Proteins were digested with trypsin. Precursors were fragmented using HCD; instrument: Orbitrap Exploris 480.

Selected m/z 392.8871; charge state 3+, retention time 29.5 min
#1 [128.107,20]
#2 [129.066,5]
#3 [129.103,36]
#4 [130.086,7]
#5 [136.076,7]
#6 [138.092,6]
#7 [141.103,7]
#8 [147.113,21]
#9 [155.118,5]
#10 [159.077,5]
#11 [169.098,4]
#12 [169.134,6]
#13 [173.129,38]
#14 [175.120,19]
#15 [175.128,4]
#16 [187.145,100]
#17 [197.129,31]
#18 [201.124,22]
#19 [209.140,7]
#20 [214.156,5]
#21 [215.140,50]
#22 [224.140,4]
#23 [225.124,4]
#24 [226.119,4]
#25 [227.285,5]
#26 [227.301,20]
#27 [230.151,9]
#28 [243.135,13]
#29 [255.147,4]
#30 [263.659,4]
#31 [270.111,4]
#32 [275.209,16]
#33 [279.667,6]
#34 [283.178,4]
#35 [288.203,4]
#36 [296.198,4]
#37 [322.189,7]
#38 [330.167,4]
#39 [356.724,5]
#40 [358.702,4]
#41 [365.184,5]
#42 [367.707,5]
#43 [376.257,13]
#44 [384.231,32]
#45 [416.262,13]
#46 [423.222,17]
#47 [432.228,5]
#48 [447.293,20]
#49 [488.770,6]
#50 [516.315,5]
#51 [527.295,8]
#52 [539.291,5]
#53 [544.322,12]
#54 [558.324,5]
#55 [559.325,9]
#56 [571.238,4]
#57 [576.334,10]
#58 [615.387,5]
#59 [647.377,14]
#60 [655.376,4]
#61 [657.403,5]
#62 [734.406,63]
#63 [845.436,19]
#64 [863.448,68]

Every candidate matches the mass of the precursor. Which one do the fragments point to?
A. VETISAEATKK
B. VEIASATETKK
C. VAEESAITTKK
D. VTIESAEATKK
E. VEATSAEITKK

D: VTIESAEATKK. b and y ion matches: 10 for A, 4 for B, 4 for C, 13 for D and 4 for E.

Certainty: 0.99
What each peak is:
internal TI-CO 187.15
y8+ 863.45
y7+ 734.41
internal TI 215.14
a2+ 173.13
y1-H2O+ 129.10
internal TI-H2O 197.13
b2+ 201.12
y1+ 147.11
y4+ 447.29
y8-H2O+ 845.44
y8-H2O++ 423.22
y2+ 275.21
y6+ 647.38
y3+ 376.26
internal IE 243.14
y5+ 576.33
internal TK 230.15
y1-NH3+ 130.09
y5-H2O++ 279.67
y9++ 488.77
y10++ 539.29
y5-H2O+ 558.32
y7++ 367.71
internal SA 159.08
y8++ 432.23
internal IES 330.17
internal IE-H2O 225.12
b3-H2O+ 296.20
y7-H2O++ 358.70